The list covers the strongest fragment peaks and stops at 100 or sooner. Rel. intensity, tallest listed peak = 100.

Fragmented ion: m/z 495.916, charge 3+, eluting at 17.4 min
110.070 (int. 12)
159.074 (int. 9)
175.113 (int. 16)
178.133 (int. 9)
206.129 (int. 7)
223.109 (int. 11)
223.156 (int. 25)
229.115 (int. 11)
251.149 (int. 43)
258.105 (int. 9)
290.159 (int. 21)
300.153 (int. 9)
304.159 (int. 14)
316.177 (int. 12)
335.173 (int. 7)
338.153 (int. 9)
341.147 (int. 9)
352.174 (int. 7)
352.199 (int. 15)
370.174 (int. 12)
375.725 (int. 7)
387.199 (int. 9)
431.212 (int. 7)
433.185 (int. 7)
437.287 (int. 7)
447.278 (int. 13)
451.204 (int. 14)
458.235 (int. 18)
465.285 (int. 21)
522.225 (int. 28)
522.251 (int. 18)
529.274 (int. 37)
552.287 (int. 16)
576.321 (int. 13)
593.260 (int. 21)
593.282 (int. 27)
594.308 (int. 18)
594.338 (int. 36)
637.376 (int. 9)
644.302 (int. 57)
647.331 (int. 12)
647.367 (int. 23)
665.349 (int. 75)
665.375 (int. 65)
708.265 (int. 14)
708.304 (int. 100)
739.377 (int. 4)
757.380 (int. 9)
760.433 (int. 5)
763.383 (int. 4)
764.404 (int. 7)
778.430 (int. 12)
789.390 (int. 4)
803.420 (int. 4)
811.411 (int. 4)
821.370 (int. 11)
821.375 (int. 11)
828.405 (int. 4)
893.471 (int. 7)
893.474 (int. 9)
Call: HLTIEAIDAAM[Oxidation]ER
Probability: 99%
Chemical formula: C62H104N18O22S
Explained intensity: 67%
Backbone bonds with an ion: 11 of 12
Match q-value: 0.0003
Peak labels:
ion	m/z
y(6)	708.304
b(6)	665.375
y(6)-CH4SO	644.302
b(2)	251.149
y(5)-CH4SO	529.274
b(5)	594.338
y(4)	522.225
y(5)	593.282
a(2)	223.156
b(6)-H2O	647.367
b(4)	465.285
y(4)-CH4SO	458.235
y(1)	175.113
b(3)	352.199
y(2)	304.159
y(3)	451.204
b(4)-H2O	447.278
b(5)-H2O	576.321
b(7)	778.430
Imm-H	110.070
b(12)-H2O++	647.331
int. ID	229.115
y(7)	821.375
b(8)	893.474
a(6)	637.376
int. DAA	258.105
int. AID	300.153
y(3)-CH4SO	387.199
y(7)-CH4SO	757.380
y(3)-H2O	433.185
a(4)	437.287
b(7)-H2O	760.433

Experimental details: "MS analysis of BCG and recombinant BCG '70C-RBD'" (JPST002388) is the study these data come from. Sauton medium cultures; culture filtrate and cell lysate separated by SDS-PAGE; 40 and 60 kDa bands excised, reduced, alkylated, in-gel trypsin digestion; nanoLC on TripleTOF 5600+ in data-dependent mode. Experimental condition: organism: Mycobacterium bovis BCG; medium: Sauton medium; extract: SDS-PAGE gel band, in-gel trypsin digest. Protease used: trypsin. The mass spectrometer used for acquisition was TripleTOF 5600.